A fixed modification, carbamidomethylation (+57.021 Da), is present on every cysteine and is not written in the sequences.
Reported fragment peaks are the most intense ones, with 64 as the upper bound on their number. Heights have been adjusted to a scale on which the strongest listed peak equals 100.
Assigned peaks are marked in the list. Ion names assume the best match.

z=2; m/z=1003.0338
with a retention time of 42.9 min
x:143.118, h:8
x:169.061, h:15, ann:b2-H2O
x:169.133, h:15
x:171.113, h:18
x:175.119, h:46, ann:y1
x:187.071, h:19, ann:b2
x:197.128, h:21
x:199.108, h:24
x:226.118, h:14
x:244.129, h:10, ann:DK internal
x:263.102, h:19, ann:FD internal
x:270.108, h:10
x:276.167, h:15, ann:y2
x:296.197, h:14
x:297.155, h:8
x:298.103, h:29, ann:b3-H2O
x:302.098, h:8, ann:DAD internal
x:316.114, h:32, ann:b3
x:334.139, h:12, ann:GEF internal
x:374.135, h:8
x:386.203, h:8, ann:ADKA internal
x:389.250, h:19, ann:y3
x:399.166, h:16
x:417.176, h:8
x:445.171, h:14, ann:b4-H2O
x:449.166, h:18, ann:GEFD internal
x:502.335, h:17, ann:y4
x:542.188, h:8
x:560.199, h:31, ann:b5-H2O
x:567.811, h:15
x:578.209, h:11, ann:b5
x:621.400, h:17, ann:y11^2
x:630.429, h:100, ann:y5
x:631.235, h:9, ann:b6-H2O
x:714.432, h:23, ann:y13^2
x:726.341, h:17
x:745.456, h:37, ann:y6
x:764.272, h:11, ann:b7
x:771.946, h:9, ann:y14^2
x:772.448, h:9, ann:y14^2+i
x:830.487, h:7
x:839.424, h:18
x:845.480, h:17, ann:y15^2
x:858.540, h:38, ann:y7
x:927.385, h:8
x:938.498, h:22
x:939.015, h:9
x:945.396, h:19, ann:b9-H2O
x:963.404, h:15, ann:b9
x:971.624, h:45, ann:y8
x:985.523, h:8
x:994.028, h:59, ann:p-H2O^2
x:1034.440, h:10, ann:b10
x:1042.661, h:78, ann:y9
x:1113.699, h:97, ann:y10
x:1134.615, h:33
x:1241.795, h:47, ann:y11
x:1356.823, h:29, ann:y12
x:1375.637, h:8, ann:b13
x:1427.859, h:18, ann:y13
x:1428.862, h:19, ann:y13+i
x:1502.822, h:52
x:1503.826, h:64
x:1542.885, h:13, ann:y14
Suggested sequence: EGEFDADKAALIDKLLTR (prob. 99%)
PTMs: none
Elemental formula: C88H145N23O30
Mass error: +0.1 ppm
Matched intensity: 71%
Observed mass: 2004.053 Da
Residues the ladder does not order: E1-G2

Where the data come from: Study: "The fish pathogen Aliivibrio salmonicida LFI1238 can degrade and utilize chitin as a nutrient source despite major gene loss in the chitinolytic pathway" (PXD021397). This sample is of Aliivibrio salmonicida LFI1238 origin. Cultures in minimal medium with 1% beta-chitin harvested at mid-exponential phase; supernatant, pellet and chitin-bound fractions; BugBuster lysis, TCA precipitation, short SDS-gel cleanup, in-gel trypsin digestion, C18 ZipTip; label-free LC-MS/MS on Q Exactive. Recorded for this sample: strain: LFI1238; medium: minimal medium with 1% beta-chitin as sole carbon source; time: mid-exponential phase. Cleavage enzyme: trypsin. MS instrument: Q Exactive | fragmentation: HCD.